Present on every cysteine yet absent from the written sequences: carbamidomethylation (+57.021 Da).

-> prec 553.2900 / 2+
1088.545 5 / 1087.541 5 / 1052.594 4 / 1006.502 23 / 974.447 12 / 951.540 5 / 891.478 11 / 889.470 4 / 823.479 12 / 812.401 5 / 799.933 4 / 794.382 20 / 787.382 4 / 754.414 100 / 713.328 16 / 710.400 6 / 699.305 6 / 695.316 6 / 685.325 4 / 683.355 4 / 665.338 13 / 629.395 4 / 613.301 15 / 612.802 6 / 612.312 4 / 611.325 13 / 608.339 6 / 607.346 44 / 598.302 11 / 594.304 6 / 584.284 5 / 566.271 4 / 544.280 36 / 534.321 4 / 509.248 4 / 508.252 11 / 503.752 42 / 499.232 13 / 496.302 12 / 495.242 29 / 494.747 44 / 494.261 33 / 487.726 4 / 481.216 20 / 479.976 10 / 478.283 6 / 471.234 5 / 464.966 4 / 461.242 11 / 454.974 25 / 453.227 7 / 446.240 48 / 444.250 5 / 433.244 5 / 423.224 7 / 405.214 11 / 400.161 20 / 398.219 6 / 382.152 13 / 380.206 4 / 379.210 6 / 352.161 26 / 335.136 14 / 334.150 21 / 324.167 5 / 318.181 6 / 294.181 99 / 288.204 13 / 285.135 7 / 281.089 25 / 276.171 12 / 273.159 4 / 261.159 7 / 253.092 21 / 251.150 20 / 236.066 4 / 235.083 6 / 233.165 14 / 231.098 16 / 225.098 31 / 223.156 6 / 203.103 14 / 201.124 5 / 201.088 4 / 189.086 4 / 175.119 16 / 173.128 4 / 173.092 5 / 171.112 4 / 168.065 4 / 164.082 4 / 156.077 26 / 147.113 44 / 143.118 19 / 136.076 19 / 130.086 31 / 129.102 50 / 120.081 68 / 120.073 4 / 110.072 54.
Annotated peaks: 147.113: y(1), 294.181: y(2), 423.224: y(3), 494.261: y(4), 607.346: y(5), 754.414: y(6), 891.478: y(7), 446.240: y(7)^2, 1006.502: y(8), 503.752: y(8)^2, 352.161: b(3), 499.232: b(4), 612.312: b(5), 683.355: b(6), 812.401: b(7), 129.102: y(1)-18, 130.086: y(1)-17, 276.171: y(2)-18, 405.214: y(3)-18, 494.747: y(8)-18^2, 495.242: y(8)-17^2, 334.150: b(3)-18, 335.136: b(3)-17, 481.216: b(4)-18, 594.304: b(5)-18, 665.338: b(6)-18, 794.382: b(7)-18, 471.234: b(8)-18^2, 324.167: a(3), 544.280: precursor-18^2, 173.092: int AE-28, 201.088: int AE, 225.098: int N[+0.9840]H-28, 233.165: int FI-28, 253.092: int N[+0.9840]H, 261.159: int FI, 285.135: int HF, 398.219: int HFI, 400.161: int N[+0.9840]HF, 461.242: int FIAE, 110.072: H immonium, 120.081: F immonium
Likeliest peptide: VN[+0.9840]HFIAEFK
Est. probability: 99%
Formula: C53H76N12O14; Monoisotopic mass: 1104.5604 Da; Error: +4.6 ppm; Protein: Heat shock cognate 71 kDa protein (HSPA8, P11142); Location: 238-246; Residues whose order the peaks leave open: none

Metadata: Sample origin: Homo sapiens. For these spectra the fragmentation method was HCD.